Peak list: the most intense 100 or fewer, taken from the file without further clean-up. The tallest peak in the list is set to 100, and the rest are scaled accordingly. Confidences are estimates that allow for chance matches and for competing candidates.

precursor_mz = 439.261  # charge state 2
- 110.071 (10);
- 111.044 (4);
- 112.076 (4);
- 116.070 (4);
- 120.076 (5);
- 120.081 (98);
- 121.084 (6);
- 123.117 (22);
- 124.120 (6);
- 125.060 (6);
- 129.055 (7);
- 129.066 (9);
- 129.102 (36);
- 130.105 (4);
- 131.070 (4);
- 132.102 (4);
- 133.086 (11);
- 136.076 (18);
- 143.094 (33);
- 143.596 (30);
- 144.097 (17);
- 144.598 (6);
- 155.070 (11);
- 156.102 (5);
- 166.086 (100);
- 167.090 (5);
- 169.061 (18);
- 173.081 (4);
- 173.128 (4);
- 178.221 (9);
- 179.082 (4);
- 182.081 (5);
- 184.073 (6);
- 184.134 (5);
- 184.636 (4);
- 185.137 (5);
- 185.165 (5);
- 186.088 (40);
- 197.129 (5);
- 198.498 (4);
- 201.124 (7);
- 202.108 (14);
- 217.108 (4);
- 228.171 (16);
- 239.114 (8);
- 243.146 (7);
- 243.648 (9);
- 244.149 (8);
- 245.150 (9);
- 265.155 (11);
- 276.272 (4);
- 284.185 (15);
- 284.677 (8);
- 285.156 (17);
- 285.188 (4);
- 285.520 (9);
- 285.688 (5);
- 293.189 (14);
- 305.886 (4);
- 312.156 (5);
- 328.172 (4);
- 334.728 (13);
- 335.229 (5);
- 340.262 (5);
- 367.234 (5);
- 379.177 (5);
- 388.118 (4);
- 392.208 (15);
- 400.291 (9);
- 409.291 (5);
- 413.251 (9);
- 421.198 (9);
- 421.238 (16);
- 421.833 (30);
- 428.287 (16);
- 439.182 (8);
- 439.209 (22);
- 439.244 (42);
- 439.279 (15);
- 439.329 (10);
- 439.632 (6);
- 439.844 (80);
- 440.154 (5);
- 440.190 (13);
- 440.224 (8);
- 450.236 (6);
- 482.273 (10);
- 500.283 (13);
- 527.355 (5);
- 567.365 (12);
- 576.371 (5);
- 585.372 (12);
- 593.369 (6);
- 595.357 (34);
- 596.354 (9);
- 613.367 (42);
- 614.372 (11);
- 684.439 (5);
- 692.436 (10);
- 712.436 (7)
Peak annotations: 166.09 y1 +F, 265.16 y2 +V, 593.37 y5 +KSI, 692.44 y6 +V, 186.09 b2 +GQ, 285.16 b3 +V, 413.25 b4 +K, 500.28 b5 +S, 613.37 b6 +I, 712.44 b7 +V, 169.06 b2-17, 482.27 b5-18, 595.36 b6-18, 585.37 a6, 684.44 a7, 173.13 internal-SI-28, 201.12 internal-SI, 228.17 internal-VK, 428.29 internal-VKSI, 120.08 F immonium, 121.08 F immonium+i, 167.09 y1+i, 614.37 b6+i
ID: GQVKSIVF - firm, 99%
Formula: C41H68N10O11
Explained intensity: 38%
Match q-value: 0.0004
Protein: ATP-dependent RNA helicase TDRD9 (TDRD9, Q8NDG6)
Location: 800-807
Neutral mass: 876.507 Da
Order not shown by the fragments: G1-Q2

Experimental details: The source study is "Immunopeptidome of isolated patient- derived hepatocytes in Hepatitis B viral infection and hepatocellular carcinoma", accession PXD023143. The sample comes from Homo sapiens. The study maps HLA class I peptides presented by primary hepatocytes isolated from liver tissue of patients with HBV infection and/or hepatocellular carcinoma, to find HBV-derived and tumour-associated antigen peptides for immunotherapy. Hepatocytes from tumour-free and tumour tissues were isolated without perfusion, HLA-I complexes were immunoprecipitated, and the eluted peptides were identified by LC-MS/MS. Sample conditions: extract: HLA-I bound peptides (immunoprecipitation). Protease digestion: not performed. Mass spectrometer Orbitrap Fusion Lumos, fragmentation HCD.